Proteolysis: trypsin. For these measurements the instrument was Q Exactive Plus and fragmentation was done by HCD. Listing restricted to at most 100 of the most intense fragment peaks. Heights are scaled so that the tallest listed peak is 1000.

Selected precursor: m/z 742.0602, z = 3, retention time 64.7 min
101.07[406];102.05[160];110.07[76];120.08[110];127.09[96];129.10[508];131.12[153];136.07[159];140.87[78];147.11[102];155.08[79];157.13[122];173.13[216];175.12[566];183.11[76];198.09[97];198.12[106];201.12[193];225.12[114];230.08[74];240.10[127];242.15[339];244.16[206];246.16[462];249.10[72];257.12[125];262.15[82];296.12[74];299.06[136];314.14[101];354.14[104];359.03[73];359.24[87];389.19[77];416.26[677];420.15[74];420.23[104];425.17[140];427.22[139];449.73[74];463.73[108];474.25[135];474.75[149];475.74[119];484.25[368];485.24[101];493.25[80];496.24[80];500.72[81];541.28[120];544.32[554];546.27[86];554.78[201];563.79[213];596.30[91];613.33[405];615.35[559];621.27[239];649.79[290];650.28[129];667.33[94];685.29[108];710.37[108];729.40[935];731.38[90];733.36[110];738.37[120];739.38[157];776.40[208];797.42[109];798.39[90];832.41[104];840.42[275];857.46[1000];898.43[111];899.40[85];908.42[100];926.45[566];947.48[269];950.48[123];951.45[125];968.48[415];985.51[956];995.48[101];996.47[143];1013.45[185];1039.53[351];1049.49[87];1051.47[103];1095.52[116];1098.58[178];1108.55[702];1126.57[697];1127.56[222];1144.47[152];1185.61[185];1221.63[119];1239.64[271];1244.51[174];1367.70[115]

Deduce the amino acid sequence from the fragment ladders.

The 3+ precursor at m/z 742.0602 corresponds to a neutral mass of 2223.159 Da.

In the y series, reading runs from the C-terminus and begins at water plus a proton (19.018):
y1 175.12: +156.10 = R
y2 246.16: +71.04 = A
y3 359.24: +113.08 = L/I
y4 416.26: +57.02 = G
y5 544.32: +128.06 = Q
y6 615.35: +71.03 = A
y7 729.40: +114.05 = N
y8 857.46: +128.06 = Q
y9 985.51: +128.05 = Q
y10 1098.58: +113.07 = L/I
y11 1185.61: +87.03 = S
Step from the last y ion to MH+: 1038.56 = unidentified residues

The b ladder begins at 1.007 (a proton) and is read from the N-terminus:
b ion 613.33: +612.32 = unidentified residues
b ion 797.42: +184.09 = a gap that may be P + S (this step gives no order)
b ion 926.45: +129.03 = E
b ion 1039.53: +113.08 = L/I
b ion 1126.57: +87.04 = S
b ion 1239.64: +113.07 = L/I
b ion 1367.70: +128.06 = Q

What the steps support is <gap 612.32><gap 184.09>ELSLQQNAQGLAR; they leave the rest open. Any L could be I.

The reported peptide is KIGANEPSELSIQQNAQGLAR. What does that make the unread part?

612.32 = KIGANE (calculated 612.323)
184.09 = PS (calculated 184.085)
Its calculated mass is 2223.161 Da, and the precursor gives 2223.159.

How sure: near certain, 99%
Fragment matches:
mz,ion
101.07,imm Q
102.05,imm E
173.13,internal LS-CO
175.12,y1
183.11,internal LS-H2O
201.12,internal LS
242.15,internal IQ
246.16,y2
257.12,internal QQ
359.24,y3
416.26,y4
427.22,internal PSEL
463.73,b9(2+)
493.25,y9(2+)
544.32,y5
554.78,b11-H2O(2+)
563.79,b11(2+)
596.30,b6-NH3
613.33,b6
615.35,y6
729.40,y7
739.38,b14-H2O(2+)
797.42,b8
832.41,b16-NH3(2+)
840.42,y8-NH3
857.46,y8
926.45,b9
968.48,y9-NH3
985.51,y9
1039.53,b10
1098.58,y10
1108.55,b11-H2O
1126.57,b11
1185.61,y11
1221.63,b12-H2O
1239.64,b12
1367.70,b13